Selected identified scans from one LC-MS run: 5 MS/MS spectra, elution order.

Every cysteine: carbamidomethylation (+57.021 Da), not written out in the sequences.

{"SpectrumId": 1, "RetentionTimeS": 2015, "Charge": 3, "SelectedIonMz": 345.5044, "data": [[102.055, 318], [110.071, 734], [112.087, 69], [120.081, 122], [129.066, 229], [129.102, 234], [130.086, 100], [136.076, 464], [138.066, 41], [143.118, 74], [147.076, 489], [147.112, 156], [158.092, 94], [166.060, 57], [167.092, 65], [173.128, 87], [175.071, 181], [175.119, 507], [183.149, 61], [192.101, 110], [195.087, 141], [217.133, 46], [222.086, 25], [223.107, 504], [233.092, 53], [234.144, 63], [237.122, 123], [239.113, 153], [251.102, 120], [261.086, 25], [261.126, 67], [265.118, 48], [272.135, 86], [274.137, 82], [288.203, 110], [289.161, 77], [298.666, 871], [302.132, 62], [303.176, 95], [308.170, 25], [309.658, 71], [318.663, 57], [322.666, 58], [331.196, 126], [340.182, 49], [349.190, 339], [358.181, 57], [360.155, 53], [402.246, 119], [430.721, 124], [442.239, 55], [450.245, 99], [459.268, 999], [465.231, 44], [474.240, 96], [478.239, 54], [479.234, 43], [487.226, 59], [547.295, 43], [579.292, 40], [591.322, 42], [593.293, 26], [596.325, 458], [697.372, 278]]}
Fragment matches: imm(H) 110.071 | imm(R-NH3) 112.087 | imm(Y) 136.076 | a2 147.076 | y1-NH3 158.092 | internal HG-CO 167.092 | b2 175.071 | y1 175.119 | internal HG 195.087 | internal SY-CO 223.107 | internal SY-H2O 233.092 | internal YT-CO 237.122 | internal TH 239.113 | internal SY 251.102 | internal YT 265.118 | y2-NH3 272.135 | y2 289.161 | y5(2+) 298.666 | internal HGL 308.170 | y6-H2O(2+) 340.182 | y6(2+) 349.190 | y3 402.246 | y7(2+) 430.721 | y4-NH3 442.239 | y4 459.268 | y8-H2O(2+) 465.231 | y8(2+) 474.240 | y5 596.325 | y6 697.372
Peptide call: SSYTHGLNR, probability 99%
Bond coverage: 8 of 8 | Source protein: Myc target protein 1 (MYCT1, Q8N699) | Species: Homo sapiens | Order not fixed by the main ion series: none

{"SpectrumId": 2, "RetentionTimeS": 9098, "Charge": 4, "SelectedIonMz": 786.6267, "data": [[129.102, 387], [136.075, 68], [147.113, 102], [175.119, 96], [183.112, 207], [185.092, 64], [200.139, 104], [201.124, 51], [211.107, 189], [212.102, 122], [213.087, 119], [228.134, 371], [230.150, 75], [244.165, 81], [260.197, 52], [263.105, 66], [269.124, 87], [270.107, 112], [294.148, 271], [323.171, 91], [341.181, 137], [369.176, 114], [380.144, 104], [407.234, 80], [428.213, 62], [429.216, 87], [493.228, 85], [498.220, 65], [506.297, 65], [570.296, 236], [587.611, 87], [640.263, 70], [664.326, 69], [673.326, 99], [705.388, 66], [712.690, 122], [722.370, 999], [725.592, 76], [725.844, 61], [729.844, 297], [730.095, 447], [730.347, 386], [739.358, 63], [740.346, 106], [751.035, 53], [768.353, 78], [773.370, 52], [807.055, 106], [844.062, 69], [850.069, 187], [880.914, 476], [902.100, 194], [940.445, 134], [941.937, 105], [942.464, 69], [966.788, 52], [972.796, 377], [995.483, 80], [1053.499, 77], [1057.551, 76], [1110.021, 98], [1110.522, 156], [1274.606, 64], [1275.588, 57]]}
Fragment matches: y1 175.119 | a2 200.139 | b2-NH3 211.107 | b2 228.134 | internal PDG 270.107 | internal PDGV 369.176 | internal PDGVE 498.220 | y16(3+) 587.611 | y27(4+) 729.844 | y27(4+) 13C 730.095 | y27(4+) 13C2 730.347 | y20(3+) 740.346 | y21(3+) 773.370 | y22(3+) 807.055 | y23(3+) 850.069 | y16(2+) 880.914 | y25(3+) 902.100 | y26(3+) 940.445 | y27(3+) 972.796 | y18(2+) 995.483 | y20(2+) 1110.021 | y20(2+) 13C 1110.522 | y23(2+) 1274.606
Peptide call: LNPDGVETVNDTKPELNVASSEGGEMERR, probability 90%
Bond coverage: 10 of 28 | Source protein: Microtubule-actin cross-linking factor 1, isoforms 6/7 (MACF1, O94854) | Species: Homo sapiens | Order not fixed by the main ion series: L1-N2, G5-V6, N10-D11, T12-K13, P14-R28

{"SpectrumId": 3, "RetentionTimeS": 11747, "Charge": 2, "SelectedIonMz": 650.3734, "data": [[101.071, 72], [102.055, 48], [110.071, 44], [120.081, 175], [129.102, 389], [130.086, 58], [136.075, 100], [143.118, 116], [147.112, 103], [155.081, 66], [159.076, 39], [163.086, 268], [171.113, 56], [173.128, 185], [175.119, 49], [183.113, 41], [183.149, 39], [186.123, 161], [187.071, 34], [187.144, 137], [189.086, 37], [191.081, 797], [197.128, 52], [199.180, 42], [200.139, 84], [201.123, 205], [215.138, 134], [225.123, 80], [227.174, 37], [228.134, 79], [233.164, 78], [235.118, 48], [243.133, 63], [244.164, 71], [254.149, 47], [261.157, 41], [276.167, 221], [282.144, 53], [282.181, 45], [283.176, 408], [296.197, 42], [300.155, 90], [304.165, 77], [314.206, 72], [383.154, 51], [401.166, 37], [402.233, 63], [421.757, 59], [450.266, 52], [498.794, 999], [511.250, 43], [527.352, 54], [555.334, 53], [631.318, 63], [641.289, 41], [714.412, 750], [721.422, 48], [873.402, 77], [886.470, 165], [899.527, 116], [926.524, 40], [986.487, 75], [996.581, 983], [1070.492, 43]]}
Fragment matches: imm(E) 102.055 | imm(F) 120.081 | internal PG 155.081 | a1 163.086 | y1 175.119 | internal GK 186.123 | b1 191.081 | internal PV 197.128 | internal LE-CO 215.138 | internal LE-H2O 225.123 | internal LE 243.133 | y2 276.167 | internal PGK 283.176 | b2 304.165 | y7(2+) 421.757 | y8(2+) 450.266 | y9(2+) 498.794 | y10(2+) 555.334 | y6 714.412 | y8 899.527 | y9 996.581
Peptide call: (carb)-FIPGKPVLETR, probability 99%
Bond coverage: 7 of 10 | Source protein: NFU1 iron-sulfur cluster scaffold homolog, mitochondrial (NFU1, Q9UMS0) | Species: Homo sapiens | Order not fixed by the main ion series: P6-E9

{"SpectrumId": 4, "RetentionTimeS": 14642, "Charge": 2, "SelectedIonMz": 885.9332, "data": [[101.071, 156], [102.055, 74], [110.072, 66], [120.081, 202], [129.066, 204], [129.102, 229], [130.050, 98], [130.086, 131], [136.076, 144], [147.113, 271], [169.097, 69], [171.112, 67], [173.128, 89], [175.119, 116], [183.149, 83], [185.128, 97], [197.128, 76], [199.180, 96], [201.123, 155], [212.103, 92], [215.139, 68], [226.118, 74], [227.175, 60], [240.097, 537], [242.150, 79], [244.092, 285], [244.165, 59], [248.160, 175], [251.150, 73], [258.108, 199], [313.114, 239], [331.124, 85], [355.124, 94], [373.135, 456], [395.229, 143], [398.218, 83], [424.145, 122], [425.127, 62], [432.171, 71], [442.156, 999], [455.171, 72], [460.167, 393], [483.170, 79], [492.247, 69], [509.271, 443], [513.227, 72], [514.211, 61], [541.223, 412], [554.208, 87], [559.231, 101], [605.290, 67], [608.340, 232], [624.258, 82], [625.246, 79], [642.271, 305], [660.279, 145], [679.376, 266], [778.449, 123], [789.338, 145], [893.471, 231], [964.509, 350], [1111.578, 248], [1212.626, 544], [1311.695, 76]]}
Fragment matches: imm(Q) 101.071 | a1 102.055 | imm(F) 120.081 | y1-H2O 129.102 | b1 130.050 | y1-NH3 130.086 | y1 147.113 | internal VA 171.112 | internal VT-CO 173.128 | internal VT 201.123 | b2-H2O 240.097 | internal QD 244.092 | y2 248.160 | b2 258.108 | internal QDS-H2O 313.114 | internal QDS 331.124 | b3-H2O 355.124 | b3 373.135 | y3 395.229 | a4 432.171 | b4-H2O 442.156 | b4 460.167 | y4-NH3 492.247 | y4 509.271 | b5-H2O 541.223 | b5 559.231 | y5 608.340 | b6-H2O 642.271 | b6 660.279 | y6 679.376 | y7 778.449 | b7-H2O 789.338 | y8 893.471 | y9 964.509 | y10 1111.578 | y11 1212.626 | y12 1311.695
Peptide call: (ac)-SQDSVTFADVAVNFTK, probability 99%
Bond coverage: 15 of 15 | Source protein: Zinc finger protein 114 (ZNF114, Q8NC26) | Species: Homo sapiens | Order not fixed by the main ion series: none

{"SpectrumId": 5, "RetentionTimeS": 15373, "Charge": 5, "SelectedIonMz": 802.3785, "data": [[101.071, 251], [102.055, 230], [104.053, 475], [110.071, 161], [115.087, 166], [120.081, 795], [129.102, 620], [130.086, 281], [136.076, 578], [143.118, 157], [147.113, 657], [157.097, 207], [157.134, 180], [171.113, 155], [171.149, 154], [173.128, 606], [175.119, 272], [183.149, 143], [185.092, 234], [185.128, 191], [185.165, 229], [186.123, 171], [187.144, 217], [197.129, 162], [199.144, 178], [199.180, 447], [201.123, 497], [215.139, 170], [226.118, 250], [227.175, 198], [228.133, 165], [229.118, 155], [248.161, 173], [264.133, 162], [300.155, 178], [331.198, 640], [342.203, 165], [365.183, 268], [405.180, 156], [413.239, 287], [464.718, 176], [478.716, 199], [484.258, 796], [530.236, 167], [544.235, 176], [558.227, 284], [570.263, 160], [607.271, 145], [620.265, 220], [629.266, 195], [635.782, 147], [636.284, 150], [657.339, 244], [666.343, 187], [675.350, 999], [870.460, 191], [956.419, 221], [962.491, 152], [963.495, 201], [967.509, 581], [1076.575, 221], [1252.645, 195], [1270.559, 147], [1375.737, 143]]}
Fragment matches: imm(Q) 101.071 | a1 102.055 | imm(M) 104.053 | imm(H) 110.071 | imm(F) 120.081 | y1-H2O 129.102 | y1-NH3 130.086 | internal IG-CO 143.118 | y1 147.113 | internal PS-CO 157.097 | internal IG 171.113 | internal SI-CO 173.128 | internal PS 185.092 | internal LT-CO 187.144 | internal LT-H2O 197.129 | internal SI 201.123 | internal LT 215.139 | internal PQ 226.118 | y2 248.161 | y3-H2O 331.198 | b8(2+) 405.180 | b9(2+) 478.716 | y9(2+) 484.258 | a5 530.236 | b10(2+) 544.235 | b5 558.227 | b12-H2O(2+) 629.266 | y13-H2O(2+) 666.343 | y13(2+) 675.350 | y8 870.460 | b9 956.419 | y9 967.509 | y12 1252.645
Peptide call: EGSHFPGPFMTSIGPAESHPHTPQMPPSTPSSSFLTTK with an M+1 precursor, probability 85%
Bond coverage: 10 of 37 | Source protein: Gamma-interferon-inducible protein 16 (IFI16, Q16666) | Species: Homo sapiens | Order not fixed by the main ion series: E1-F5, P6-P8, T11-M25, P27-T29, S31-T36

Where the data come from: Sample from Homo sapiens. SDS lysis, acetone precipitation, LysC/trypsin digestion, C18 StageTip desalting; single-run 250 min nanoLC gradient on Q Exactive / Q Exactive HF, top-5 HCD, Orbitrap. The sample: material: cell line; strain: TYKNUCP. Proteins were proteolysed with trypsin. The method of fragmentation was HCD.